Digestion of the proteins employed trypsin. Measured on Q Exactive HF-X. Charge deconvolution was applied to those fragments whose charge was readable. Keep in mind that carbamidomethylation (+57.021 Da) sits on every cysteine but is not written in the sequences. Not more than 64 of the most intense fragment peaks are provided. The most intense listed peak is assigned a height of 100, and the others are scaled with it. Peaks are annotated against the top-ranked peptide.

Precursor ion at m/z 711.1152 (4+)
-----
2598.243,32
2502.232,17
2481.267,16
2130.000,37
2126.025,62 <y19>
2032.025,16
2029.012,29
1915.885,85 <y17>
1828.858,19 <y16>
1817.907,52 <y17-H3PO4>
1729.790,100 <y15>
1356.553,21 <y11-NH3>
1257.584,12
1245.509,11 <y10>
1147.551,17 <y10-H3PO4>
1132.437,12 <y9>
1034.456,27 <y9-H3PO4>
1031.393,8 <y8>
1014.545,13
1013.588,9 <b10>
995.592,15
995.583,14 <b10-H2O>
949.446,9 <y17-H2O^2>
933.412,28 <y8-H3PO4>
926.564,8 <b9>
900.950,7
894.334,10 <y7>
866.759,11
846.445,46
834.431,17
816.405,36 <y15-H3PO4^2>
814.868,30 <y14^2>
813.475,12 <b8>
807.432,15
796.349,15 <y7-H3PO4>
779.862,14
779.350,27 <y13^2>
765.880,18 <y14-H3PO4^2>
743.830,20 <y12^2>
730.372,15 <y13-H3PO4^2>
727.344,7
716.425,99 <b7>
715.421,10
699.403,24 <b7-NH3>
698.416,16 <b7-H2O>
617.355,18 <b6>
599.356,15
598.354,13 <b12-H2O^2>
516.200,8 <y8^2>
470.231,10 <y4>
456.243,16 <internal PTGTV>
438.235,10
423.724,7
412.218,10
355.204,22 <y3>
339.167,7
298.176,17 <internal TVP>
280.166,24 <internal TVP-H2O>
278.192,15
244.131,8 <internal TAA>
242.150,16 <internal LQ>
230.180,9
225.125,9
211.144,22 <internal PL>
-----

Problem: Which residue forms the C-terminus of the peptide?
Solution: Arginine (R).

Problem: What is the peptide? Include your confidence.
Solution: K(+4.03)QPTGTVPLSVTAALQLTHS(+79.97)QEDSSR(+6.02) (0.99)

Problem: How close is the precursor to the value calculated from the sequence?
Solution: Referenced to the computed m/z of 711.1151, the error is +0.1 ppm.